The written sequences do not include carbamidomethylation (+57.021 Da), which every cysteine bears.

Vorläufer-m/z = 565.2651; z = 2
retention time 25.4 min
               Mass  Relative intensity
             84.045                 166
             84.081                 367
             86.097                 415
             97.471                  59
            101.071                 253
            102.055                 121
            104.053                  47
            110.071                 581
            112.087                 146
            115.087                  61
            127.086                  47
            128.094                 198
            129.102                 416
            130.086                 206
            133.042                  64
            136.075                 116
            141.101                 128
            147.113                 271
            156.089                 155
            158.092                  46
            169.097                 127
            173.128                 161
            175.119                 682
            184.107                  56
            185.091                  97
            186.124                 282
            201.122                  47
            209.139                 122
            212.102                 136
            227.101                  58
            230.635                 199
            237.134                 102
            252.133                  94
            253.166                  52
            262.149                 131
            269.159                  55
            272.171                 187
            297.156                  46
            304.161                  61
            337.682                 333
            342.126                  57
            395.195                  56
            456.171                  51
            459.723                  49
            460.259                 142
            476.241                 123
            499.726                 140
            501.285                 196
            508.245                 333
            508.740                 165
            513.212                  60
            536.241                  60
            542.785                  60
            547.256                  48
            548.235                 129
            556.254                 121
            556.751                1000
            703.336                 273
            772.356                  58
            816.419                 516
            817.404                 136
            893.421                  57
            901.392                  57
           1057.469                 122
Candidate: NPEDVDRER
Chance of being right: 0.99
Precursor error: -0.3 ppm; Share of listed intensity explained: 35%; Backbone bonds with an ion: 7 of 8
Peak identities:
175.119	y1
304.161	y2
460.259	y3
337.682	y5++
395.195	y6++
459.723	y7++
508.245	y8++
212.102	b2
456.171	b4
158.092	y1-NH3
772.356	y6-NH3
901.392	y7-NH3
499.726	y8-NH3++
184.107	a2
556.254	parent-H2O++
556.751	parent-NH3++
342.126	internal-PED
84.045	imm. E-H2O
102.055	imm. E
112.087	imm. R-NH3

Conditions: This sample is of Mus musculus origin. Sample conditions: genotype: wild type. Digest: trypsin. Spectra were recorded on Q Exactive Plus using HCD fragmentation.